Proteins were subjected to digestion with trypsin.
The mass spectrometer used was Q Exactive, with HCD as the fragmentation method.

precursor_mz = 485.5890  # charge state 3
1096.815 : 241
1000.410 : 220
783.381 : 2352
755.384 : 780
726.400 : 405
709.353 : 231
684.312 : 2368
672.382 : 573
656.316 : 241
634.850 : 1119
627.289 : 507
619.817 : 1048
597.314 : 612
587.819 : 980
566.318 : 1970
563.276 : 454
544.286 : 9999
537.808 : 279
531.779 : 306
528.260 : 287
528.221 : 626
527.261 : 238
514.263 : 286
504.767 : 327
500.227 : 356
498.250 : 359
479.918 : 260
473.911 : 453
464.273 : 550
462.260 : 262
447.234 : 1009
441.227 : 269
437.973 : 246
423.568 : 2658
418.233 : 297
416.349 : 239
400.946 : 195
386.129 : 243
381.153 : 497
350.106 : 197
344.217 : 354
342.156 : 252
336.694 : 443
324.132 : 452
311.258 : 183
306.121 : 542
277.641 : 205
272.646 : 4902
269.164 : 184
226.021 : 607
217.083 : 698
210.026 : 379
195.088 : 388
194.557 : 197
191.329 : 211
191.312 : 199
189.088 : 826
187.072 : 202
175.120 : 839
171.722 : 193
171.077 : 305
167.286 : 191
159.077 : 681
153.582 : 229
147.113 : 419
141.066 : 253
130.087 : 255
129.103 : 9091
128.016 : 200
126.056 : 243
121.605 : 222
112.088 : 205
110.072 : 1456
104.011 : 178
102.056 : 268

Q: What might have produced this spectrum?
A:
1) GEHGFVGVKPGTNR	0.99

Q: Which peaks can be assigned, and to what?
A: 102.056 -> Imm-E | 110.072 -> Imm-H | 112.088 -> Imm-R-NH3 | 159.077 -> a2 | 175.120 -> y1 | 187.072 -> b2 | 195.088 -> int HG | 272.646 -> y5 2+ | 306.121 -> b3-H2O | 324.132 -> b3 | 336.694 -> y6 2+ | 342.156 -> int HGF | 381.153 -> b4 | 423.568 -> y12 3+ | 441.227 -> int HGFV | 447.234 -> y4 | 464.273 -> y9 2+ | 479.918 -> prec-NH3 3+ | 500.227 -> a5 | 504.767 -> b10 2+ | 527.261 -> y5-NH3 | 528.221 -> b5 | 537.808 -> y10 2+ | 544.286 -> y5 | 566.318 -> y11 2+ | 627.289 -> b6 | 634.850 -> y12 2+ | 656.316 -> a7 | 672.382 -> y6 | 684.312 -> b7 | 755.384 -> a8 | 783.381 -> b8